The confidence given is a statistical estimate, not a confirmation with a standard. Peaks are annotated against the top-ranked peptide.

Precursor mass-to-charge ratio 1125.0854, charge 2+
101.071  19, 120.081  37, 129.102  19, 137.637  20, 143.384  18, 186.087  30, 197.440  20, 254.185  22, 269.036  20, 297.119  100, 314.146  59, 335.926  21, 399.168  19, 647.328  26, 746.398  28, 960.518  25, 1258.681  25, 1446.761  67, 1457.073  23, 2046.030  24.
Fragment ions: a1 (101.07) | immonium F (120.08) | y1-H2O (129.10) | b2 (186.09) | b3-NH3 (297.12) | b3 (314.15) | y5 (647.33) | y6 (746.40) | y8 (960.52) | y11 (1258.68) | y13 (1446.76)
Peptide call: QGQFQTLSTGLQTLVEEIEK
Chance of being right: 90%
Mods: none; Formula: C98H161N25O35; Intensity explained: 70%; Bonds covered: 7 of 19; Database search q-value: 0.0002; Taxon: Bacillus subtilis; Observed mass: 2248.156 Da; Order taken from the database: Q1-G2, F4-L7, S8-T9, G10-Q12, T13-L14, E16-K20

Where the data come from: The sample originates from Bacillus subtilis subsp. subtilis str. 168. Experimental condition: strain: 168. Digestion was done with trypsin. Measured on Q Exactive.